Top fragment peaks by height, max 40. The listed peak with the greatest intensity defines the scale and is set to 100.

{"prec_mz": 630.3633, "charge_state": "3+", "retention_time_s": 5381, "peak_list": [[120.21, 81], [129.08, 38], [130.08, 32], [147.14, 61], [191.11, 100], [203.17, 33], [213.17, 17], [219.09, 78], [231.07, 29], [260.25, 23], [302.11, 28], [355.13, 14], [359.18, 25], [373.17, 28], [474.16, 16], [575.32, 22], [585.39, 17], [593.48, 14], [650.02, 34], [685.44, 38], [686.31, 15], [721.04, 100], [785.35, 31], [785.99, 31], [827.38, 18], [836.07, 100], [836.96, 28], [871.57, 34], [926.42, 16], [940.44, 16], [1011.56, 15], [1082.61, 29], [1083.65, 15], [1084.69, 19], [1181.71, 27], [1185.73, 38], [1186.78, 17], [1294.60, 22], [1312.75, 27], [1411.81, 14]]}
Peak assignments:
F immonium 120.21
y1-H2O 129.08
y1 147.14
a2 191.11
b2 219.09
y2 260.25
b3-H2O 302.11
y3 359.18
y4 474.16
y10^2 593.48
y11^2 650.02
y12^2 685.44
y13^2 721.04
y14^2 785.35
y15^2 836.07
y16^2 871.57
y9 1084.69
y10 1185.73
y10 13C 1186.78
First choice: FATEAAITILRIDDVIK
Assignment confidence: 0.99
PTMs: none
Theoretical neutral mass: 1888.0670 Da
Explained intensity: 65%
Measured neutral mass: 1888.068 Da

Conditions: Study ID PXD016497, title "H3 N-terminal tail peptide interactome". Sampled organism(s): Xenopus laevis. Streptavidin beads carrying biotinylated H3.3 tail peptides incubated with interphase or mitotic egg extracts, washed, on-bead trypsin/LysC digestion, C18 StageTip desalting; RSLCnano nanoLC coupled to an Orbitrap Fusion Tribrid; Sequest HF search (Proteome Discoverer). Experimental condition: material: egg extract; extract: biotinylated H3.3 N-terminal tail peptide pull-down, streptavidin beads. Digestion protease: trypsin. MS/MS fragmentation: HCD. Fragment m/z values are accurate only to about 0.5.